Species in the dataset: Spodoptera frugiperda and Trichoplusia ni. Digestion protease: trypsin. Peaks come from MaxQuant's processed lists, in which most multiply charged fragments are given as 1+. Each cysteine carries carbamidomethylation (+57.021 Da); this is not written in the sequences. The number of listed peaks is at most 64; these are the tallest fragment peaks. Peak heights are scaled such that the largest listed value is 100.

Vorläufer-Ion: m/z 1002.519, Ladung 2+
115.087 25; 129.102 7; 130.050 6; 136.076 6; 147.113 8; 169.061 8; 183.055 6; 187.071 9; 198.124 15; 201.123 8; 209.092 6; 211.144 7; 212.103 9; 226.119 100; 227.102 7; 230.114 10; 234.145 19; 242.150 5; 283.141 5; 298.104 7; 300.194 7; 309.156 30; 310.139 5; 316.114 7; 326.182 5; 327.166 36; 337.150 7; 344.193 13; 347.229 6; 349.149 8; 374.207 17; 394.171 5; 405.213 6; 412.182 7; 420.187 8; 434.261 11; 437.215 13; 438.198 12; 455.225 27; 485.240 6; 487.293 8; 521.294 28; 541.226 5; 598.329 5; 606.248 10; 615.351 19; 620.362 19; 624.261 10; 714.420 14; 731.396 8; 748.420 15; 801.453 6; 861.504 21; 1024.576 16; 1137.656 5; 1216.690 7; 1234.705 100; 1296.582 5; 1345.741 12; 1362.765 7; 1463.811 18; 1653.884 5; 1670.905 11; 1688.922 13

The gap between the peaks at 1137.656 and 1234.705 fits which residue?
Gap of 97.049 observed, consistent with residue mass 97.053 for proline (P).

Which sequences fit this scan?
EGEPQTQPLYLQVSSLSK
Probability: 99%

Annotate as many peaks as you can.
  226.12 internal PQ
  1234.71 y11
  327.17 internal PQT
  309.16 internal PQT-18
  521.29 y5
  455.23 internal PQTQ
  861.50 y8
  234.15 y2
  620.36 y6
  615.35 internal PLYLQ
  1463.81 y13
  374.21 internal PLY
  1024.58 y9
  748.42 y7
  198.12 internal PQ-28
  714.42 internal PLYLQV
  1688.92 y15
  1345.74 y12-17
  1670.91 y15-18
  434.26 y4
  230.11 internal QT
  624.26 b6-18
  212.10 internal QT-18
  187.07 b2
  487.29 internal PLYL
  201.12 internal SL
  147.11 y1
  731.40 y7-17
  169.06 b2-18
  129.10 y1-18
  1362.77 y12
  298.10 b3-18
  1216.69 y11-18
  211.14 internal PL
  227.10 internal EP
  412.18 internal GEPQ
  316.11 b3
  347.23 y3
  405.21 internal YLQ
  136.08 immonium Y
  209.09 internal EP-18
  242.15 internal LQ
  1137.66 y10
  541.23 b5

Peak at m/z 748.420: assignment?
m/z 748.420: y7, the last 7 residues (QVSSLSK), charge 1+.

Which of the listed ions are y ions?
y1, y2, y3, y4, y5, y6, y7, y8, y9, y10, y11, y12, y13 and y15.